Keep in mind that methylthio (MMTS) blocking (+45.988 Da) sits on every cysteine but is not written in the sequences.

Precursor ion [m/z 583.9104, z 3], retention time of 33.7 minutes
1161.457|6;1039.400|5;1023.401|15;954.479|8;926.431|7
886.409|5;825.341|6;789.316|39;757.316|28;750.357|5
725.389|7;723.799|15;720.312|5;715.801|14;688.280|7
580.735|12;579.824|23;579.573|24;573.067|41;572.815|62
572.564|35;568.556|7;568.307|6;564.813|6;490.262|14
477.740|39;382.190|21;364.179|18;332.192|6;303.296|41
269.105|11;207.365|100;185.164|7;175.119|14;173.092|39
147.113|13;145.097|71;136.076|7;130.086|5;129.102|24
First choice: TAM(ox)AAQHGMDDDGTGQK
Conf.: 70%
Other possibilities: TAMAAQHGM(ox)DDDGTGQK - 25%
Protein match: Gelsolin (Gsn, P13020)
Taxon: Mus musculus
Assigned peaks (top candidate): 129.102 is y1-18 | 130.086 is y1-17 | 145.097 is a2 | 147.113 is y1 | 173.092 is b2 | 332.192 is y3 | 490.262 is y5 | 580.735 is y11^2 | 715.801 is y14^2 | 720.312 is y7 | 757.316 is y15-64^2 | 789.316 is y15^2 | 1023.401 is y10

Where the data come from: The specimen is from Mus musculus. The sample: strain: TSGFP trophoblast stem cell line; material: trophoblast stem cells; genotype: Tbl1x-3xFlag overexpression; treatment: PD0325901; dose: 3 µM; extract: anti-FLAG co-immunoprecipitation of nuclear extract, on-bead digest; method: Q Exactive HF. The protease here was trypsin. Fragmented using HCD.